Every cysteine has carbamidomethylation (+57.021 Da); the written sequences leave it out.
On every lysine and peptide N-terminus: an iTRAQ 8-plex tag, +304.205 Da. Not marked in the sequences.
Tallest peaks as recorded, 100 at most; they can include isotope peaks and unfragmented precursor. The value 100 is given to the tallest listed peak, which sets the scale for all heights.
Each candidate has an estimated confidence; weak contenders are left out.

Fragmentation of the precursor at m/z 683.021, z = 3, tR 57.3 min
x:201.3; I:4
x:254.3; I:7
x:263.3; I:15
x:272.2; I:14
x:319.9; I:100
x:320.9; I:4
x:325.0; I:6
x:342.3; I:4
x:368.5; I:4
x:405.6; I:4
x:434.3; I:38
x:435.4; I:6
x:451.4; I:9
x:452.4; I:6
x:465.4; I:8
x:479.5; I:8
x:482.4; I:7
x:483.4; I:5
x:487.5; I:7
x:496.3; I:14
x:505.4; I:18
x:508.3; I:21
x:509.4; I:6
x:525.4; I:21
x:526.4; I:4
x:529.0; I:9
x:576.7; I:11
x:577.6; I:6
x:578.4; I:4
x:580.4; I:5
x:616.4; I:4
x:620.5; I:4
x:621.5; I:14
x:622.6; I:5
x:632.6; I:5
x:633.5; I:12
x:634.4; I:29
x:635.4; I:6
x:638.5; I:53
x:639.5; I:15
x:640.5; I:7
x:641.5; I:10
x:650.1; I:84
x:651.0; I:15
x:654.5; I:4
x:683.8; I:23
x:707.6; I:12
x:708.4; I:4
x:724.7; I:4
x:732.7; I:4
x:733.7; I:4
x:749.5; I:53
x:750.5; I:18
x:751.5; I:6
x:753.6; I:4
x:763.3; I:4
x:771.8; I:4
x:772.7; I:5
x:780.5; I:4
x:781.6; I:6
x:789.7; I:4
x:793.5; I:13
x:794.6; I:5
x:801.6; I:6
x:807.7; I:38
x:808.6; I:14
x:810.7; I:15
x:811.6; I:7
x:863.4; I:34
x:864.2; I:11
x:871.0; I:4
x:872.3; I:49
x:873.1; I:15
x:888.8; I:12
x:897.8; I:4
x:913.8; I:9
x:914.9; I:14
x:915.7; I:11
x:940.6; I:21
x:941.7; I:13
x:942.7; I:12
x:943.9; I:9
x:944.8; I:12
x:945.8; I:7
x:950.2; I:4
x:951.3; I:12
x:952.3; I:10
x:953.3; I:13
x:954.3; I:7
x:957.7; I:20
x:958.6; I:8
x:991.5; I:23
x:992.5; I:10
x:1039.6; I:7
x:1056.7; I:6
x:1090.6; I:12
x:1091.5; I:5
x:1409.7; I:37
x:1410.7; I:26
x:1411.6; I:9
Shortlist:
* EAEDNQVFGDLPRPR [near certain, 99%]
PTMs: only the fixed ones
Share of listed intensity explained: 66%
Measured neutral mass: 2046.041 Da
Order taken from the database: F8-D10, P12-R13, P14-R15
What each peak is:
* 319.9 = y5++ or y8+++
* 650.1 = y11++
* 749.5 = b4
* 638.5 = y5
* 434.3 = b1
* 807.7 = y14++
* 1409.7 = b10
* 863.4 = b5
* 634.4 = b3
* 1410.7 = b10 13C
* 991.5 = b6
* 508.3 = y4-NH3
* 940.6 = y8-NH3
* 525.4 = y4
* 957.7 = y8
* 750.5 = b4 13C
* 505.4 = b2
* 639.5 = y5 13C
* 810.7 = b12++ or y7
* 263.3 = y4++
* 272.2 = y2
* 621.5 = y5-NH3
* 496.3 = b6++
* 941.7 = y8-NH3 13C
* 793.5 = y7-NH3
* 888.8 = b13++
* 707.6 = y12++
* 1090.6 = b7
* 864.2 = b5 13C
* 992.5 = b6 13C
* 529.0 = y9++
* 479.5 = y8++
* 958.6 = y8 13C
* 1039.6 = y9-NH3
* 435.4 = b1 13C
* 635.4 = b3 13C
* 509.4 = y4-NH3 13C
* 801.6 = b12-H2O++
* 1056.7 = y9
* 622.6 = y5-NH3 13C
* 794.6 = y7-NH3 13C
* 1091.5 = b7 13C
* 526.4 = y4 13C
* 616.4 = b3-H2O
* 620.5 = y5-H2O

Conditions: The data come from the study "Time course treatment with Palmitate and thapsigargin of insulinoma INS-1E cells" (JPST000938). This one is from Rattus rattus. Proteins digested, iTRAQ 8-plex labelled, pooled, fractionated by liquid chromatography (fractions each run separately), analysed by LC-MS/MS on LTQ Orbitrap Velos. Conditions of this sample: material: INS-1E insulinoma cells; strain: INS-1E. Proteins were subjected to digestion with trypsin. Acquisition: CID on LTQ Orbitrap Velos. Fragment m/z values are accurate only to about 0.5.